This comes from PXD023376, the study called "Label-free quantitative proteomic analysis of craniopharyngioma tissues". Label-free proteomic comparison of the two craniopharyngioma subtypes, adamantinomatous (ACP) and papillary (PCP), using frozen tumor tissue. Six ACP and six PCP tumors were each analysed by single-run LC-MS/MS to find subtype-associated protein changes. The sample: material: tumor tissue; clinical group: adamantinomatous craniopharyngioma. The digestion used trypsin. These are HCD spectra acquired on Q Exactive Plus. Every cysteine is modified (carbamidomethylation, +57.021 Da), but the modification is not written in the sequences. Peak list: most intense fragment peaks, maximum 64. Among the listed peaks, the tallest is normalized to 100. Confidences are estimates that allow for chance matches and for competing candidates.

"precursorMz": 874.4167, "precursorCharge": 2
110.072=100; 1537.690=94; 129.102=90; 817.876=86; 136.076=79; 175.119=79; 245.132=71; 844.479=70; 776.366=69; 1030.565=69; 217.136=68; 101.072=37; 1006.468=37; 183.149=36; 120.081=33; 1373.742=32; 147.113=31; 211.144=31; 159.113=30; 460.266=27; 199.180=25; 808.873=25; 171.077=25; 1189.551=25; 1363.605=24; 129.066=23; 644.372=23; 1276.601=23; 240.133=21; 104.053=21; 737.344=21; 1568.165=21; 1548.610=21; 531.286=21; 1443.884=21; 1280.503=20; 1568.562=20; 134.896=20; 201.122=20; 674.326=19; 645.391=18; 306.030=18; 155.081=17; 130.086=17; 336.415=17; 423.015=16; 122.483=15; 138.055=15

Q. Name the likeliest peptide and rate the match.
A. LPSSSSGDQLGSGDWVR
P(correct): 99%
Next best: none

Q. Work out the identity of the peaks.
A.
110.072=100 [?]; 1537.690=94 [y15]; 129.102=90 [?]; 817.876=86 [y16^2]; 136.076=79 [?]; 175.119=79 [y1]; 245.132=71 [?]; 844.479=70 [?]; 776.366=69 [y7]; 1030.565=69 [?]; 217.136=68 [?]; 101.072=37 [immonium Q]; 1006.468=37 [?]; 183.149=36 [a2]; 120.081=33 [?]; 1373.742=32 [?]; 147.113=31 [?]; 211.144=31 [b2]; 159.113=30 [?]; 460.266=27 [y3]; 199.180=25 [?]; 808.873=25 [y16-H2O^2]; 171.077=25 [?]; 1189.551=25 [y11]; 1363.605=24 [y13]; 129.066=23 [?]; 644.372=23 [?]; 1276.601=23 [y12]; 240.133=21 [?]; 104.053=21 [?]; 737.344=21 [?]; 1568.165=21 [?]; 1548.610=21 [?]; 531.286=21 [?]; 1443.884=21 [?]; 1280.503=20 [?]; 1568.562=20 [?]; 134.896=20 [?]; 201.122=20 [?]; 674.326=19 [?]; 645.391=18 [?]; 306.030=18 [?]; 155.081=17 [?]; 130.086=17 [?]; 336.415=17 [?]; 423.015=16 [?]; 122.483=15 [?]; 138.055=15 [?]

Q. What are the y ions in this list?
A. y1, y3, y7, y11, y12, y13, y15 and y16.

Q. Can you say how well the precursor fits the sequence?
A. Expected m/z 874.4159; deviation +0.9 ppm.

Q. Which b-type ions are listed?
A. b2.